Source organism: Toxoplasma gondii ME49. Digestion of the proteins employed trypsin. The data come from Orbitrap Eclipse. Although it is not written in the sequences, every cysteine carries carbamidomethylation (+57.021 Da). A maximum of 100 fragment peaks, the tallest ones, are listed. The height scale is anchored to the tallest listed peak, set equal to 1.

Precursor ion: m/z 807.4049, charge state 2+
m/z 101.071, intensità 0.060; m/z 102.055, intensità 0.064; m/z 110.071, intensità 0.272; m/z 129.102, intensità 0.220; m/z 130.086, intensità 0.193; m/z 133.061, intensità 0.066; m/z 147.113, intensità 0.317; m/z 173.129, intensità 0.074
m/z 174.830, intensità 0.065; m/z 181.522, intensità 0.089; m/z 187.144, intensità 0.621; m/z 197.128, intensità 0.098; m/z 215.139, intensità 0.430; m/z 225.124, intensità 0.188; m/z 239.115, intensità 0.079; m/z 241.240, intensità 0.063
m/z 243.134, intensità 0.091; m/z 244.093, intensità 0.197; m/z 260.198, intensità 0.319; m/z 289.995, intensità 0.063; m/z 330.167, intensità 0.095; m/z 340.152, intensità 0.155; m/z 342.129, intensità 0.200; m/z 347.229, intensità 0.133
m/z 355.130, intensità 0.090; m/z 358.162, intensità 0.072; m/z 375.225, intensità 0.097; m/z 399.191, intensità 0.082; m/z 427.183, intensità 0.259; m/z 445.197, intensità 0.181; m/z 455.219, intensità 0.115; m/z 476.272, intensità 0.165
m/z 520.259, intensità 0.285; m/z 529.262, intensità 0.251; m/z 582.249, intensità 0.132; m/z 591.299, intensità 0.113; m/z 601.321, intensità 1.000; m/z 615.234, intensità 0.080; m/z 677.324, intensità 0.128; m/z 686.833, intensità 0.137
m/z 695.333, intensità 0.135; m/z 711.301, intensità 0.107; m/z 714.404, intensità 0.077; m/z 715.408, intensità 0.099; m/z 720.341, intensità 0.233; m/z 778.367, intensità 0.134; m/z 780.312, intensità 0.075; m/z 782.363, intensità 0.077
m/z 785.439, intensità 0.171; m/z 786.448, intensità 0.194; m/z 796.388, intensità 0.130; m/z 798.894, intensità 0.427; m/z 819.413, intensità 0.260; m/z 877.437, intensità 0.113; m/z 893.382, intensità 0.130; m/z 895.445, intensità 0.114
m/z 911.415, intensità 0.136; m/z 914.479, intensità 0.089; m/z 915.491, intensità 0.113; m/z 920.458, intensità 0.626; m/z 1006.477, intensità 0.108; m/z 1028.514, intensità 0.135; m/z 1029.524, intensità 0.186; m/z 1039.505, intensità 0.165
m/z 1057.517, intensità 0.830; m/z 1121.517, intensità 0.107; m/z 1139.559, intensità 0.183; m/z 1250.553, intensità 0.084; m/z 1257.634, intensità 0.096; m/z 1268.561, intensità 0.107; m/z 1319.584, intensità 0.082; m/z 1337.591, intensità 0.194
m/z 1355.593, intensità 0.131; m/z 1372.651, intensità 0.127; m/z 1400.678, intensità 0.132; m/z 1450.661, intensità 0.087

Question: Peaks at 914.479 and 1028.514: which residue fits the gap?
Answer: Gap: 114.035 | Match: asparagine (N) | Residue mass: 114.043

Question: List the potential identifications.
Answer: TIDQQNEALPEDLK (confident, 99%)

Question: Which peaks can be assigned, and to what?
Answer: y1 = 147.113, y2 = 260.198, y3 = 375.225, y5 = 601.321, y6 = 714.404, y7 = 785.439, y8 = 914.479, y9 = 1028.514, b2 = 215.139, b3 = 330.167, y1-H2O = 129.102, y1-NH3 = 130.086, y10-NH3 = 1139.559, b2-H2O = 197.128, b12-NH3 = 1337.591, b13-NH3 = 1450.661, a2 = 187.144, precursor-NH3^2 = 798.894, internal-EDL-H2O = 340.152, internal-PED = 342.129, internal-EDL = 358.162, imm Q = 101.071, imm E = 102.055

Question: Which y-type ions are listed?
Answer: y1, y2, y3, y5, y6, y7, y8 and y9.